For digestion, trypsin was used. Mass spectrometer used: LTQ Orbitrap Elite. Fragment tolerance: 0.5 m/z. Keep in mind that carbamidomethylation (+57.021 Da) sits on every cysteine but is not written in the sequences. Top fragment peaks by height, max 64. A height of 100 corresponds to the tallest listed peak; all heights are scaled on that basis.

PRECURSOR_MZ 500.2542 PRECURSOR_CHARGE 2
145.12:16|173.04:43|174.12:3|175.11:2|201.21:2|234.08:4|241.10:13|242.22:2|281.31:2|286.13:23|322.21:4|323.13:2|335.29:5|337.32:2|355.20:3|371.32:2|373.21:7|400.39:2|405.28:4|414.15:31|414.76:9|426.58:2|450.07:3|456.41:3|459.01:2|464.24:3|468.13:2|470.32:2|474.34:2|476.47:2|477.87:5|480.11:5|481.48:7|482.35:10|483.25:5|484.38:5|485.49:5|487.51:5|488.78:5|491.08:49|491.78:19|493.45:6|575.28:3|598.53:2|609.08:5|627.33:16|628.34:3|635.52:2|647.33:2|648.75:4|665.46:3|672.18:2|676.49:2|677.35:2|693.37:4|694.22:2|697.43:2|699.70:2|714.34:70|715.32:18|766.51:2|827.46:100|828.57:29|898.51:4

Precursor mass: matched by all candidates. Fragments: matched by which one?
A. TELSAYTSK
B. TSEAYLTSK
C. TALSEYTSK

Option C: TALSEYTSK.

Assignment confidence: confident, 99%
Interpreted peaks: 827.46 -> y7+ | 714.34 -> y6+ | 491.08 -> precursor-H2O++ | 173.04 -> b2+ | 414.15 -> y7++ | 828.57 -> y7+ isotope | 286.13 -> b3+ | 715.32 -> y6+ isotope | 145.12 -> a2+ | 627.33 -> y5+ | 241.10 -> y4-H2O++ or y4-NH3++ | 373.21 -> b4+ | 335.29 -> y3+ | 898.51 -> y8+ | 234.08 -> y2+ | 628.34 -> y5+ isotope | 665.46 -> b6+ | 355.20 -> b4-H2O+ | 647.33 -> b6-H2O+